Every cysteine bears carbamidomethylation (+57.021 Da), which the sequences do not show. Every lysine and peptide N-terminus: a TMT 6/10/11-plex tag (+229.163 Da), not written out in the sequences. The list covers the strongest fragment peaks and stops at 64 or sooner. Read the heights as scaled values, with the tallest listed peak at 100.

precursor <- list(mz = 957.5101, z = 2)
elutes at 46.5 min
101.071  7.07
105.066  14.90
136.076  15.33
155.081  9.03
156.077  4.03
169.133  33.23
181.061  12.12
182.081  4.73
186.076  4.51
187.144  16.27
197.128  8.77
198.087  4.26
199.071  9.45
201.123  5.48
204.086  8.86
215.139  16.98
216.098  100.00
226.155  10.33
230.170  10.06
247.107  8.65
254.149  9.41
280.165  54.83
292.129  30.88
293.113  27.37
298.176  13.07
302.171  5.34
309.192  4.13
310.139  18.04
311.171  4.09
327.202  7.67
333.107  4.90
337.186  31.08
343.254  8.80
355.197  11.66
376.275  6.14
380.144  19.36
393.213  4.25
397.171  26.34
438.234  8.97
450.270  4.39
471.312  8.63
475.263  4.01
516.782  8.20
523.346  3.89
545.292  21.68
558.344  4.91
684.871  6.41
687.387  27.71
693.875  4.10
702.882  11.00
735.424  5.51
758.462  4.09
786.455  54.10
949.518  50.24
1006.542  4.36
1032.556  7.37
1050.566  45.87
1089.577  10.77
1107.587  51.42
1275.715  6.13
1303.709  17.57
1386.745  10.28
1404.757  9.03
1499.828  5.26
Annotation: 216.098 [QS internal], 280.165 [PVT-H2O internal], 786.455 [b5], 1107.587 [b8], 949.518 [b6], 1050.566 [b7], 169.133 [PV-CO internal], 292.129 [y2-H2O], 687.387 [b4], 293.113 [y2-NH3], 397.171 [y3], 380.144 [y3-NH3], 310.139 [y2], 1303.709 [b10], 215.139 [TI internal], 187.144 [TI-CO internal], 136.076 [imm(Y)], 298.176 [PVT internal], 355.197 [TGPV internal], 1089.577 [b8-H2O], 1386.745 [b11-H2O], 230.170 [tag ion], 254.149 [GPV internal], 1404.757 [b11], 155.081 [GP internal], 343.254 [b1], 197.128 [PV internal], 471.312 [b2], 1032.556 [b7-H2O], 101.071 [imm(Q)], 1275.715 [a10], 201.123 [VT internal], 302.171 [TIS internal], 1499.828 [b12-H2O], 558.344 [b3], 182.081 [y1], 198.087 [QS-H2O internal], 758.462 [a5]
Top hit: LQSEVYTGPVTISQY
ID confidence: very strong, 99%
Mass error: +3.7 ppm
Intensity explained: 78%
Backbone bonds with an ion: 13 of 14
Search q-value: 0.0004
Precursor neutral mass: 1913.006 Da
Order not shown by the fragments: P9-V10

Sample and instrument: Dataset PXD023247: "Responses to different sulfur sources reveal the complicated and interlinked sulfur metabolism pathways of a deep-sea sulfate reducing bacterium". The origin of the sample is Oceanidesulfovibrio marinus. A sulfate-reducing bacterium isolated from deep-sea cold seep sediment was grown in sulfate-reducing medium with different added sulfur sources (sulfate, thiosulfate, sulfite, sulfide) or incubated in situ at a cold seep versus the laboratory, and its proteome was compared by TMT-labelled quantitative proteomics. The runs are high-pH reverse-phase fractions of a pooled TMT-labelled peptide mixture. Conditions of this sample: run type: fraction series; strain: CS1; material: cells. Digestion enzyme: trypsin. Instrument: Q Exactive Plus (fragmentation by HCD).